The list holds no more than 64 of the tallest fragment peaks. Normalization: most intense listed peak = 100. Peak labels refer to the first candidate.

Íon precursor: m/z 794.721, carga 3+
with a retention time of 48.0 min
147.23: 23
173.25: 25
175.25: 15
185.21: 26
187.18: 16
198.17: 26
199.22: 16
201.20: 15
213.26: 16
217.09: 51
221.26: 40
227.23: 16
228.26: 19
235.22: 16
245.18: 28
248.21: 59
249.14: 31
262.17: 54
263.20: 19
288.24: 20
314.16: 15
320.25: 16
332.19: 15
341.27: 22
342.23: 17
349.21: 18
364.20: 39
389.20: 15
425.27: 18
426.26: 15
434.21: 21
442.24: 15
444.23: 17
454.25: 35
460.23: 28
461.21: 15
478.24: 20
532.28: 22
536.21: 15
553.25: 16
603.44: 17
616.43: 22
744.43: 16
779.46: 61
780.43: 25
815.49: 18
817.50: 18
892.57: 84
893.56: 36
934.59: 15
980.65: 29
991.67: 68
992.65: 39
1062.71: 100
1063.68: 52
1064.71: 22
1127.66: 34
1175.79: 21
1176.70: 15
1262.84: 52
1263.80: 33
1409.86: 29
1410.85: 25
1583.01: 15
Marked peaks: y1 (147.23); y2 (248.21); y4 (460.23); y5 (616.43); y6 (779.46); y7 (892.57); y8 (991.67); y9 (1062.71); y10 (1175.79); y11 (1262.84); y12 (1409.86); b2 (262.17); b3 (349.21); b3²⁺ (175.25); b5 (553.25); y4-H2O (442.24); b2-NH3 (245.18); b3-NH3 (332.19); b4-NH3 (389.20); b5-NH3 (536.21); y6 isotope (780.43); y7 isotope (893.56); y8 isotope (992.65); y9 isotope (1063.68); y10 isotope (1176.70); y11 isotope (1263.80); y12 isotope (1410.85)
Assignment: M[+15.9949]NSGM[+15.9949]FTTAFSIAVLYRPDTK
ID confidence: 99%
Alternatives: none close
Modifications: oxidation on M1 and oxidation on M5 | Formula: C105H164N26O33S2 | Calculated monoisotopic mass: 2381.1396 Da | Cleavages seen: 14 of 20 | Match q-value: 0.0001 | Source protein: Hexamerin 70c (Hex70c, A0A8U1C2Y4) | Position in protein: 135-155 | Organism: Apis mellifera | Measured neutral mass: 2381.141 Da

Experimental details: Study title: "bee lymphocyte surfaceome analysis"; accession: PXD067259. Sample species: Apis mellifera. Sample details: material: hemocytes; extract: cell-surface tryptic shaving peptides. The sample was digested using trypsin. Instrument used: Orbitrap Exploris 240. Fragmentation used: HCD. Expect fragment mass errors of up to 0.5 m/z.